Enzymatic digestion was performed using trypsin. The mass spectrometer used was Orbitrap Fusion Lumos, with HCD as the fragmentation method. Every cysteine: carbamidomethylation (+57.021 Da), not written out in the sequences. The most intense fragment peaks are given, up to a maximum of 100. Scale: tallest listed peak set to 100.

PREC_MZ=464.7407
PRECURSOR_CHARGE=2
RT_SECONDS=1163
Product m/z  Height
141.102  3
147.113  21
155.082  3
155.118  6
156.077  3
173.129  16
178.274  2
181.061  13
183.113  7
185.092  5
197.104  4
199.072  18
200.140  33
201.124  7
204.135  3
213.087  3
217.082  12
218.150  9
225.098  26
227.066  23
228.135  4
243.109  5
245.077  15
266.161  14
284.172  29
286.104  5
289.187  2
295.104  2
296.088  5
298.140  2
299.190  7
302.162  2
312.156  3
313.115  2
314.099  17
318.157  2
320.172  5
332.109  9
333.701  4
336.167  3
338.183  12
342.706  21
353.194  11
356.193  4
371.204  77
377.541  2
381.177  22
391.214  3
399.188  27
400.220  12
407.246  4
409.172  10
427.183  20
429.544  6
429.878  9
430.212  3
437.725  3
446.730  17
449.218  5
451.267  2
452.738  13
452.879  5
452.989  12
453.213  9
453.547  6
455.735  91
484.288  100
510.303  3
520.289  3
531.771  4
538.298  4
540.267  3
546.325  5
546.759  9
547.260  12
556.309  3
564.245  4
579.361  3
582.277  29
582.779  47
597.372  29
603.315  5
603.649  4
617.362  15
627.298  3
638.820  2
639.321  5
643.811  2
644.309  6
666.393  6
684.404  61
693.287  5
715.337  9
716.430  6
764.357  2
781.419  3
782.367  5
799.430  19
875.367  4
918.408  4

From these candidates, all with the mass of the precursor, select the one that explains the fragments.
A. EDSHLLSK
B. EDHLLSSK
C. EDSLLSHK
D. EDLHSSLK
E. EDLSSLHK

C.

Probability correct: 99%
What each peak is: [(147.113, "y1"), (173.129, "SL-28 internal"), (183.113, "SL-18 internal"), (197.104, "SH-28 internal"), (201.124, "SL internal"), (217.082, "a2"), (225.098, "SH internal"), (227.066, "b2-18"), (245.077, "b2"), (266.161, "y2-18"), (284.172, "y2"), (299.190, "y5(2+)"), (314.099, "b3-18"), (320.172, "LSH-18 internal"), (332.109, "b3"), (333.701, "y6-18(2+)"), (338.183, "LSH internal"), (342.706, "y6(2+)"), (353.194, "y3-18"), (371.204, "y3"), (391.214, "y7-18(2+)"), (400.220, "y7(2+)"), (427.183, "b4-18"), (451.267, "LLSH internal"), (455.735, "prec-18(2+)"), (484.288, "y4"), (540.267, "b5-18"), (579.361, "y5-18"), (597.372, "y5"), (627.298, "b6-18"), (666.393, "y6-18"), (684.404, "y6"), (764.357, "b7-18"), (781.419, "y7-18"), (782.367, "b7"), (799.430, "y7")]